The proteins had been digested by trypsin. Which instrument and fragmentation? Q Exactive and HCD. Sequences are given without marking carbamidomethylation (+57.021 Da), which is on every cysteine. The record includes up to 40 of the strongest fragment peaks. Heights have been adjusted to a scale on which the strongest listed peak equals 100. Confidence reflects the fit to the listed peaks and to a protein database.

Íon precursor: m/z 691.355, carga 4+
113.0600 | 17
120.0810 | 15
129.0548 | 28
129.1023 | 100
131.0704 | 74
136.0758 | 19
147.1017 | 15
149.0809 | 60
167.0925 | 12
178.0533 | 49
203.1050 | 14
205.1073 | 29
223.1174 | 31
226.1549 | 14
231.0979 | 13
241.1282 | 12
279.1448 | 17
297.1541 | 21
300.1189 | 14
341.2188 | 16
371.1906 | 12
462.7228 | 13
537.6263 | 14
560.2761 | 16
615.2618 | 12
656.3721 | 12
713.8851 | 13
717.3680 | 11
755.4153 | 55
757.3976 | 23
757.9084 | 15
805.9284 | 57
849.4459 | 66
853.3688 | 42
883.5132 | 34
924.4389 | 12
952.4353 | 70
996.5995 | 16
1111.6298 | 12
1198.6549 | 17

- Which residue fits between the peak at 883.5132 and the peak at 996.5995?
  The gap equals 113.0863 and corresponds to leucine or isoleucine (L/I), which has a residue mass of 113.0841.

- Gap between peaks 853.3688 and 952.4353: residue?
  The difference is 99.0665, which corresponds to valine (V), residue mass 99.0684.

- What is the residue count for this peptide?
  It has 25 residues.

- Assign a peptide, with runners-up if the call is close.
  TEEIHENVISPSDLSDIKGSVLHSR [99%]

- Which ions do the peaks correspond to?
  203.11 (a2), 231.10 (b2), 300.12 (internal PSD), 537.63 (y15(3+)), 615.26 (internal PSDLSD), 656.37 (y12(2+)), 713.89 (y13(2+)), 755.42 (y7), 757.40 (y14(2+)), 805.93 (y15(2+)), 849.45 (y16(2+)), 853.37 (b7), 883.51 (y8), 924.44 (a8), 952.44 (b8), 996.60 (y9), 1111.63 (y10), 1198.65 (y11)

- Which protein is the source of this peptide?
  Alpha-2-macroglobulin receptor-associated protein (LRPAP1, P30533), residues 196 to 220.

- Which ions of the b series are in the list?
  b2, b7 and b8.